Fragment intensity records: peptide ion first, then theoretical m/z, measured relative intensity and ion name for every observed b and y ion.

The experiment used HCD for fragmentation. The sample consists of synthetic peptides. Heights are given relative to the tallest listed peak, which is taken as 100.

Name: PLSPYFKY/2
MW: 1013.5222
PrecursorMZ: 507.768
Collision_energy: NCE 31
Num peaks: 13
182.081 100 y1
211.144 64 b2
298.176 48 b3
310.176 39 y2
359.184 7 y5++
402.700 4 y6++
457.245 25 y3
558.292 11 b5
620.308 8 y4
705.361 11 b6
717.361 39 y5
804.393 66 y6
917.477 18 y7

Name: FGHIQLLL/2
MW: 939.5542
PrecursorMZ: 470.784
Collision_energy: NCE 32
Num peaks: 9
132.102 46 y1
245.186 18 y2
292.153 9 b5++
342.156 36 b3
348.695 5 b6++
455.240 24 b4
583.299 82 b5
696.383 100 b6
809.467 12 b7

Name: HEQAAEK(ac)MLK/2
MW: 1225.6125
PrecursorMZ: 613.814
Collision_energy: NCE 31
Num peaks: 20
147.113 29 y1
260.197 24 y2
267.109 100 b2
391.237 16 y3
395.167 13 b3
418.698 27 b7++
466.204 12 b4
484.219 2 b8++
537.242 14 b5
545.284 2 y9++
561.343 25 y4
666.284 17 b6
690.385 13 y5
761.423 22 y6
832.460 41 y7
836.390 49 b7
960.518 66 y8
967.430 46 b8
1080.514 15 b9
1089.561 66 y9

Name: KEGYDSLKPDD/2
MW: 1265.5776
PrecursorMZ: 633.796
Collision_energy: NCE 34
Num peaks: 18
134.045 2 y1
249.072 9 y2
258.145 6 b2
315.166 3 b3
346.124 100 y3
474.219 14 y4
478.230 3 b4
509.764 4 b9++
567.277 6 b10++
587.304 1 y5
593.257 11 b5
674.336 5 y6
680.289 5 b6
789.362 4 y7
793.373 17 b7
921.468 21 b8
1009.447 8 y9
1138.490 5 y10

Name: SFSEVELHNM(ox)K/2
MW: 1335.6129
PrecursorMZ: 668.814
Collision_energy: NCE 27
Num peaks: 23
147.113 7 y1
235.108 60 b2
294.148 11 y2
322.140 19 b3
408.191 35 y3
443.726 9 y7++
451.182 23 b4
508.247 12 y8++
545.250 43 y4
550.251 10 b5
551.763 100 y9++
595.761 1 b10++
625.298 17 y10++
658.334 38 y5
679.293 8 b6
787.377 65 y6
792.377 5 b7
886.445 44 y7
929.436 12 b8
1015.488 24 y8
1043.479 7 b9
1102.520 81 y9
1190.515 5 b10

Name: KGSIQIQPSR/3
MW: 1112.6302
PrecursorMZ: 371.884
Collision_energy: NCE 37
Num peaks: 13
175.119 45 y1
180.106 5 y3++
186.124 7 b2
244.135 2 y4++
257.653 2 b5++
262.151 15 y2
273.156 7 b3
359.204 100 y3
386.240 25 b4
487.262 9 y4
514.298 14 b5
600.346 6 y5
627.382 3 b6

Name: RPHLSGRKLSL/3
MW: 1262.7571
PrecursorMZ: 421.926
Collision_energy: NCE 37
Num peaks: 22
110.071 47 immonium H
132.102 39 y1
196.114 21 b3++
219.134 21 y2
252.656 4 b4++
254.161 66 b2
296.172 5 b5++
380.737 6 y7++
391.220 100 b3
402.733 13 b7++
460.313 4 y4
466.780 28 b8++
504.304 4 b4
505.809 11 y9++
523.323 8 b9++
554.335 3 y10++
566.839 10 b10++
673.436 20 y6
760.468 96 y7
804.459 5 b7
873.552 29 y8
1010.611 4 y9

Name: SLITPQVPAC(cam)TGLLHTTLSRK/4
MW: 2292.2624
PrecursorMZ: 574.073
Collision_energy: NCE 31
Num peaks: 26
147.113 3 y1
201.123 18 b2
314.207 7 b3
390.246 3 y3
415.255 19 b4
421.746 4 y7++
503.330 2 y4
512.308 1 b5
518.952 35 y14+++
563.341 7 y10++
604.378 6 y5
613.864 9 y11++
627.012 12 y17+++
640.366 16 b6
660.695 4 y18+++
693.880 22 y12++
705.425 12 y6
729.398 16 y13++
739.435 6 b7
777.925 100 y14++
827.459 11 y15++
842.484 11 y7
940.015 4 y17++
955.568 5 y8
1125.674 3 y10
1226.722 2 y11